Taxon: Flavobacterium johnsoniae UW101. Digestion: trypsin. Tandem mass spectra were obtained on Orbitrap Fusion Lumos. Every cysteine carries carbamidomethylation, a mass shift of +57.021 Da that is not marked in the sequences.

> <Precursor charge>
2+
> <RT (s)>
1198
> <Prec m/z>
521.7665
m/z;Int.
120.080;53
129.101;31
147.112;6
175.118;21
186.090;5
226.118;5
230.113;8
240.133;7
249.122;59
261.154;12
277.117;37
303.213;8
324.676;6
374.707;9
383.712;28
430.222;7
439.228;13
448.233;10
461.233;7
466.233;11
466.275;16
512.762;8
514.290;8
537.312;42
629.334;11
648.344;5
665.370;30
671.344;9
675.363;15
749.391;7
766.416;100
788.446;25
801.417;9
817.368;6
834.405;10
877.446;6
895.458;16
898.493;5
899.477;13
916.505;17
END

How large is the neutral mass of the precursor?
Neutral mass = 2 × (m/z − 1.00728) = 1041.518 Da.

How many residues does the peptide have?
It contains 8 residues.

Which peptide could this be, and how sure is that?
FETQAYKR (confidence 0.99)

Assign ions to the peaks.
120.08 (F immonium), 175.12 (y1), 230.11 (int(TQ)), 249.12 (a2), 277.12 (b2), 303.21 (y2), 324.68 (y5-NH3^2), 374.71 (y6-H2O^2), 383.71 (y6^2), 439.23 (y7-H2O^2), 448.23 (y7^2), 466.28 (y3), 512.76 (precursor-H2O^2), 537.31 (y4), 648.34 (y5-NH3), 665.37 (y5), 749.39 (y6-NH3), 766.42 (y6), 877.45 (y7-H2O), 895.46 (y7)

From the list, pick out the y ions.
y1, y2, y3, y4, y5, y6 and y7.